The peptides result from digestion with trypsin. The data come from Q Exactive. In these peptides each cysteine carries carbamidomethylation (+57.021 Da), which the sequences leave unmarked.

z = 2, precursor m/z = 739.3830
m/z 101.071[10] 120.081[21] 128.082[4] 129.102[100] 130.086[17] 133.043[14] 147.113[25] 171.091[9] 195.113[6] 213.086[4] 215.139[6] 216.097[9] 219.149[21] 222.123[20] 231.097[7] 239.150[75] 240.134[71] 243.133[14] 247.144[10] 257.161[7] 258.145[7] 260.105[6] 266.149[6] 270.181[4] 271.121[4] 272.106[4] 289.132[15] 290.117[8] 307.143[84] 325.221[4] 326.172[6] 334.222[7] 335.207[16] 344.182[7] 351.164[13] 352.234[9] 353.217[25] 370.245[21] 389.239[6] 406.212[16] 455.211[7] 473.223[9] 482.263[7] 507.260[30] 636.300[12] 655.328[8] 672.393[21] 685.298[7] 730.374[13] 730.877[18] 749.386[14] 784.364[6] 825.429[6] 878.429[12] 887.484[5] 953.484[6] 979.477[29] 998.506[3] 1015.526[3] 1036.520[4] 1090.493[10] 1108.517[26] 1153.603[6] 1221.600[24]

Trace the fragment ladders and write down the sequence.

The precursor at m/z 739.3830 with charge 2+ has a neutral mass of 1476.751 Da.

Reading the y ions from the C-terminus, with water plus a proton (19.018) as the start:
y1 147.113: +128.095 = K
y2 307.143: +160.030 = C(+57.02)
y3 406.212: +99.069 = V
y4 507.260: +101.048 = T
y5 636.300: +129.040 = E
y6 749.386: +113.086 = L/I
y7 878.429: +129.043 = E
y8 979.477: +101.048 = T
y9 1108.517: +129.040 = E
y10 1221.600: +113.083 = L/I
The last y ion falls 256.16 short of MH+, which corresponds to possibly K + Q (order not shown)

b series, N-terminal residue first, counted from a proton (1.007):
b2 257.161: +256.154 = possibly K + Q (order not shown)
b3 370.245: +113.084 = L/I

That gives <256.154>LETELETVCK; these steps do not settle the rest. Mass does not tell L from I, so L stands for either.

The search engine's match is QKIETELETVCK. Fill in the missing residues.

256.154 = QK (calculated 256.154)
The whole peptide comes to 1476.749 Da, against 1476.751 measured.

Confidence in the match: 99%
Fragment annotation: 129.102: y1-H2O, 307.143: y2, 239.150: b2-H2O, 240.134: b2-NH3, 507.260: y4, 979.477: y8, 1108.517: y9, 353.217: b3-NH3, 147.113: y1, 1221.600: y10, 370.245: b3, 730.877: parent-H2O(2+) isotope, 130.086: y1-NH3, 406.212: y3, 289.132: y2-H2O, 749.386: y6, 243.133: IE internal, 133.043: imm(C(cam)), 730.374: parent-H2O(2+), 878.429: y7, 636.300: y5, 101.071: a1, 473.223: IETE internal, 352.234: b3-H2O, 290.117: y2-NH3, 482.263: b4-NH3, 257.161: b2, 231.097: ET internal, 344.182: IET internal, 215.139: IE-CO internal, 825.429: b7-NH3, 326.172: IET-H2O internal, 1153.603: b10-H2O, 260.105: VC internal, 213.086: ET-H2O internal